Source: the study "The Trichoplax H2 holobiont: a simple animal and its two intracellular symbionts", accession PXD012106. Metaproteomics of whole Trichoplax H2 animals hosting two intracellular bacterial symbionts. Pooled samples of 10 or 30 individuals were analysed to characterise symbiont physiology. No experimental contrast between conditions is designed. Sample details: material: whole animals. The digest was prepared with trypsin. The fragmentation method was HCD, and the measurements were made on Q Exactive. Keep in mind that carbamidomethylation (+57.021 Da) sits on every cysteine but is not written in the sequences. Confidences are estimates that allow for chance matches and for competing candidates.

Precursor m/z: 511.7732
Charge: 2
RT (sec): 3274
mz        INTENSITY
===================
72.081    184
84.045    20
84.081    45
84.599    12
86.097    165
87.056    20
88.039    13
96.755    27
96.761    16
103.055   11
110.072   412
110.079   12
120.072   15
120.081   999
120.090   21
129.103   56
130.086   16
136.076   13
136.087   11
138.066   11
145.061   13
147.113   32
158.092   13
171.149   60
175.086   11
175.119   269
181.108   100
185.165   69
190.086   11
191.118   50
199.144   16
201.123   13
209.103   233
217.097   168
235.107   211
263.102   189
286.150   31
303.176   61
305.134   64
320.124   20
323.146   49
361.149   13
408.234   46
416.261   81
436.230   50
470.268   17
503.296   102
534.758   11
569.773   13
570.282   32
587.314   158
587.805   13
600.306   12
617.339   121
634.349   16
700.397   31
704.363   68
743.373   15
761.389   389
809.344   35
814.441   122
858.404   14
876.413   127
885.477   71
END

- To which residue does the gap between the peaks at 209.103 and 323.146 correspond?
  The difference is 114.043, which corresponds to asparagine (N), residue mass 114.043.

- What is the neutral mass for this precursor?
  The neutral mass is 1021.532 Da, from (m/z − 1.00728) × 2.

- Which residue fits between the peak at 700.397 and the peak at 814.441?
  Observed difference: 114.044. Matching residue: asparagine (N). Residue mass: 114.043.

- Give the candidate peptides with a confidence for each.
  HANIPTVDR
Match confidence: almost certain, 99%
Alternatives: none

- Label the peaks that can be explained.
  Imm-H 110.072
y1 175.119
b2 209.103
Imm-V 72.081
Imm-L/I 86.097
y5 587.314
y7 814.441
a2 181.108
y8 885.477
b3-H2O 305.134
b4 436.230
b3 323.146
a4 408.234
y5-NH3 570.282
y6 700.397
Imm-N 87.056
y1-NH3 158.092
Imm-D 88.039

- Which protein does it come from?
  Syntaxin-binding protein 1 (TRIADDRAFT_20443, B3RPC7, Trichoplax adhaerens), residues 421 to 429.

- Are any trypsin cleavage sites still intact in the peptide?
  No, none.

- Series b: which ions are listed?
  b2, b3 and b4.